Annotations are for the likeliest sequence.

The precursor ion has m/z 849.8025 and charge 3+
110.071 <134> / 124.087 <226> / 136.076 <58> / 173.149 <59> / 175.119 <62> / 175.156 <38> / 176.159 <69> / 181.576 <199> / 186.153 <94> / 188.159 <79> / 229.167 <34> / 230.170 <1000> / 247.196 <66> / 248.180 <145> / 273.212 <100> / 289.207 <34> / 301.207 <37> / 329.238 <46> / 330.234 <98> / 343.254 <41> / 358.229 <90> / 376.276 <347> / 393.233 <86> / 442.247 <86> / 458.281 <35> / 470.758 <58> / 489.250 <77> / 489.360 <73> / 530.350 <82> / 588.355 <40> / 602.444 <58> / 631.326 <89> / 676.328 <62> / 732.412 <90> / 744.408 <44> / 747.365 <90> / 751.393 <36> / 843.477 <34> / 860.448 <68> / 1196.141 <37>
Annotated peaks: y1+ +K[+229.1629] = 376.276 | y2+ +L = 489.360 | y3+ +L = 602.444 | b1+ +[+229.1629]-Q = 358.229 | b4+ +C[+57.0215]AS = 676.328 | b5+ +A = 747.365 | b6+ +I = 860.448 | a1+ = 330.234 | whole tag = 230.170
Sequences that fit:
- [+229.1629]-QC[+57.0215]ASAIQRQEEQTSVLLK[+229.1629]	90%
Mods: a TMT 6/10/11-plex tag on the N-terminus, carbamidomethylation on C2 and a TMT 6/10/11-plex tag on K18
Molecular formula: C102[13C]8H189N29[15N]2O35S
Mass error: -1.4 ppm
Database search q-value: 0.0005
Protein match: Nesprin-1 (Syne1, Q6ZWR6)
Location: 7253-7270
Taxon: Mus musculus
Measured neutral mass: 2546.386 Da

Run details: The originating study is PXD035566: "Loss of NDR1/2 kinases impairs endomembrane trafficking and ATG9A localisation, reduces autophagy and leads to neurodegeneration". The sample analysed here came from Mus musculus. The sample: strain: C57BL/6J background; material: hippocampus; time: postnatal day 20; extract: total proteome (phospho-enrichment flow-through), high-pH reversed-phase fraction; tmt mix: 5 control and 5 Ndr1/2 double knockout hippocampi; fraction: high-pH fraction 4. The protease here was trypsin. Instrument: Orbitrap Eclipse; fragmentation: HCD.